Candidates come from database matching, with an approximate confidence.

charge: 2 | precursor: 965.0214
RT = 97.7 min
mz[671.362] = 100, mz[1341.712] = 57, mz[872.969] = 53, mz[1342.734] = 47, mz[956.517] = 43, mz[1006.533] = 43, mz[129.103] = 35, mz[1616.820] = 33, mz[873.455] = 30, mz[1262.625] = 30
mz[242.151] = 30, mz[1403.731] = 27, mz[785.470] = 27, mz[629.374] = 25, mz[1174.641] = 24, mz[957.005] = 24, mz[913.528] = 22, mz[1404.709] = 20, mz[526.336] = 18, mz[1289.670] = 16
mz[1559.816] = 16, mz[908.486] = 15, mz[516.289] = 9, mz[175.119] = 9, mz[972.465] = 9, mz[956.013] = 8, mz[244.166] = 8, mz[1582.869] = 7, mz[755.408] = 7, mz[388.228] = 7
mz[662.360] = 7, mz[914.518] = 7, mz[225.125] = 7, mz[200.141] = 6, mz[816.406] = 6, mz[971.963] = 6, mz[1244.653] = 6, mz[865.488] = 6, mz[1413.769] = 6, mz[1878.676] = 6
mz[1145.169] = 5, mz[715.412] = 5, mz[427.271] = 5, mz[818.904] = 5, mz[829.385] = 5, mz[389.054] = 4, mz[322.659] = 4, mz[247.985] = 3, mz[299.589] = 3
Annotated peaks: {"y1": 175.12, "y3": 388.23, "b5": 427.27, "y4": 516.29, "b6": 526.34, "y5": 629.37, "b8": 755.41, "y7": 785.47, "y16++": 872.97, "y17++": 908.49, "y8": 913.53, "parent-H2O++": 956.01, "parent-NH3++": 956.52, "y10": 1174.64, "y11": 1289.67, "y12": 1403.73, "b14": 1413.77, "y14": 1559.82, "y15": 1616.82}
Likeliest peptide: IAKGGVNDNFQGVLQNVR
Posterior probability: 0.99
Molecular formula: C83H137N27O26
Calculated mass: 1928.0228 Da
Precursor mass error: +2.8 ppm
Matched intensity: 41%
Backbone bonds with an ion: 14 of 17
Protein: Thrombospondin-1 (THBS1, P07996)
Taxon: Homo sapiens
Neutral mass: 1928.028 Da
Residues the ladder does not order: N9-F10, G12-V13, N16-V17

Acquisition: The sample derives from Homo sapiens. Conditions of this sample: strain: MDA-MB-231 parental; material: conditioned medium (secretome); treatment: hypoxia (1% oxygen); time: 24 h; medium: serum-free DMEM; method: label-free. Peptides were produced with trypsin as the protease. Fragmentation was done with HCD.